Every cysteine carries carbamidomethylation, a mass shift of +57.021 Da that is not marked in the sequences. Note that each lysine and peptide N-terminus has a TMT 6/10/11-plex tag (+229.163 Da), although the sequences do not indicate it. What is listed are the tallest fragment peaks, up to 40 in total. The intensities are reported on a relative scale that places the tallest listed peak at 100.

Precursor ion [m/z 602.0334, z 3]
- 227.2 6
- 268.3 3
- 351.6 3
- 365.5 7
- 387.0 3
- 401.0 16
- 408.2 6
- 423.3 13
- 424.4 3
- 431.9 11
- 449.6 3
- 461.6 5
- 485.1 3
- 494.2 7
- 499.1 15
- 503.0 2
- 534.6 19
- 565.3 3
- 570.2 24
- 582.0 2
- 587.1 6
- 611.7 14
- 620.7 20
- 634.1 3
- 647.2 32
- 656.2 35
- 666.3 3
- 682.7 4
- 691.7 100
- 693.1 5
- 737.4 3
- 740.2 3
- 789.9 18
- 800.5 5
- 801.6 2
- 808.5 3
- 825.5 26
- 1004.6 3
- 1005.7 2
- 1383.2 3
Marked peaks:
y2 +AH: 227.2
y4 +PV: 423.3
y5 +A: 494.2
y6 +A: 565.3
y7 +T: 666.3
y8 +A: 737.4
y9 +A: 808.5
y11 +PV: 1004.6
y11++: 503.0
b3++ +KAA: 365.5
b4 +A: 800.5
b4++: 401.0
b5++ +P: 449.6
b6++ +V: 499.1
b7++ +A: 534.6
b8++ +A: 570.2
b9++ +T: 620.7
b10++ +A: 656.2
b11++ +A: 691.7
b12++ +P: 740.2
b13++ +V: 789.9
b14++ +A: 825.5
b10-H2O++: 647.2
b9-H2O++ or b9-NH3++: 611.7
y4 M+1: 424.4
b4 M+1: 801.6
Peptide candidates:
  KAAAPVAATAAPVAH, probability 0.99
Molecular formula: C76[13C]8H140N20[15N]2O21
Mass error: +0.6 ppm
Share of listed intensity explained: 87%
Backbone bonds with an ion: 12 of 14
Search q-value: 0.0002
Neutral mass: 1803.078 Da
Residues whose order the peaks leave open: K1-A3

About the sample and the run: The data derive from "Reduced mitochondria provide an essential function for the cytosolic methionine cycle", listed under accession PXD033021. The sample was obtained from Paratrimastix pyriformis. Experimental condition: material: cells; tmt channels: differential centrifugation subcellular fractions (LOPIT). Protease: trypsin. Precursors were fragmented using CID; instrument: Orbitrap Fusion. Fragment m/z values are accurate only to about 0.5.